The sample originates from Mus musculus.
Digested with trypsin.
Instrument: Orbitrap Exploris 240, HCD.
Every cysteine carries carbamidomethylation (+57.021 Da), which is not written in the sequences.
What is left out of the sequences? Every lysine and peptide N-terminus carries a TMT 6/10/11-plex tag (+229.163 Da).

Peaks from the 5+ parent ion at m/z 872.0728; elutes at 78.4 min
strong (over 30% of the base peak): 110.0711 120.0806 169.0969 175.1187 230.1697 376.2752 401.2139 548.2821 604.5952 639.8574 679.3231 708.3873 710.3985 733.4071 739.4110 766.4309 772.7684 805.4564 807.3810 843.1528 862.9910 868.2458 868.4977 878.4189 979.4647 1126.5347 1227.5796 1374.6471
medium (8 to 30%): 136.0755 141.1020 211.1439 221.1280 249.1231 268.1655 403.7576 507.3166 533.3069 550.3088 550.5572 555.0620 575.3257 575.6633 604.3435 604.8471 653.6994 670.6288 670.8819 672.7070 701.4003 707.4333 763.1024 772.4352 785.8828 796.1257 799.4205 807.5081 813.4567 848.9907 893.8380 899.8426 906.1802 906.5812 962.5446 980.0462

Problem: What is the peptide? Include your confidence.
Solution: AKEYNVDHPLVPHGLSVVLTSPAVFTFTAQMFPER (prob. 99%)

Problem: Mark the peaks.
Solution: 110.0711 imm(H) | 120.0806 imm(F) | 136.0755 imm(Y) | 141.1020 int PA-CO | 169.0969 int PA | 175.1187 y1 | 211.1439 int PL | 221.1280 int FT-CO | 230.1697 whole tag | 249.1231 int FT | 268.1655 int PAV | 401.2139 y3 | 548.2821 y4 | 575.6633 b11^3 | 639.8574 b7^2 | 653.6994 b13^3 | 672.7070 b14^3 | 679.3231 y5 | 708.3873 b8^2 | 710.3985 b15^3 | 739.4110 b16^3 | 772.4352 b17^3 | 772.7684 b17^3 iso1 | 805.4564 b18^3 | 807.3810 y6 | 813.4567 b10^2 | 843.1528 b19^3 | 862.9910 b11^2 | 878.4189 y7 | 979.4647 y8 | 980.0462 b13^2 | 1126.5347 y9 | 1227.5796 y10 | 1374.6471 y11

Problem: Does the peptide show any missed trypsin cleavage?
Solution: Missed sites: 1, after K2.

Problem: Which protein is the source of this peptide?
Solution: Hydroxyacid-oxoacid transhydrogenase, mitochondrial (Adhfe1, Q8R0N6), residues 343 to 377.

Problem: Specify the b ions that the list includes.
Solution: b7, b8, b10, b11, b13, b14, b15, b16, b17, b18 and b19.